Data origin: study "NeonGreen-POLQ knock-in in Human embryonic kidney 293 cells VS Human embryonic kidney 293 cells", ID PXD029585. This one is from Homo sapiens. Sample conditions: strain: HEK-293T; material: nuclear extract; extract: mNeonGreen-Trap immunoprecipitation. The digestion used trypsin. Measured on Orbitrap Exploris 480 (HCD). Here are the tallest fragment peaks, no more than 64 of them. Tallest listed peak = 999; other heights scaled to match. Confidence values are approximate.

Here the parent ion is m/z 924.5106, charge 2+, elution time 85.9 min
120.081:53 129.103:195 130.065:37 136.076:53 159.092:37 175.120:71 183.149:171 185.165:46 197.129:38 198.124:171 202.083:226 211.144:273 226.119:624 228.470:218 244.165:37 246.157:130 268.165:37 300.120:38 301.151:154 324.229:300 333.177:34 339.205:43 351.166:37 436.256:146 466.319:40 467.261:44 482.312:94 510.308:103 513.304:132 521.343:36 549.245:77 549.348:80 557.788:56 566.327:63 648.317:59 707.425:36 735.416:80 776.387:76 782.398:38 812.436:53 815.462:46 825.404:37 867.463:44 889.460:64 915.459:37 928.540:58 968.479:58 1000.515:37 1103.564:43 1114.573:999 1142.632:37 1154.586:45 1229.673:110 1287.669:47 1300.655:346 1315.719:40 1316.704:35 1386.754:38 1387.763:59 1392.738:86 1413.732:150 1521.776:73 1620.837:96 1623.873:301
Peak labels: 211.144 b2-NH3 | 246.157 y2 | 1229.673 y11 | 1620.837 y14 | 1392.738 y12 | 735.416 b13-H2O^2 | 1521.776 y13 | 175.120 y1 | 928.540 y8 | 136.076 imm. Y | 815.462 y7 | 1142.632 y10
Candidates, best first:
1. KVVEYSDVILEVLDAR: near certain, 99%
Modified residues: none
Elemental formula: C83H138N20O27
Precursor mass error: +1.4 ppm
Backbone bonds with an ion: 9 of 15
Source protein: Guanine nucleotide-binding protein-like 3-like protein (GNL3L, Q9NVN8)
Residues: 130-145
Protein's organism: Homo sapiens
Observed mass: 1847.007 Da
Order not fixed by the main ion series: K1-V2, D7-V8, L10-D14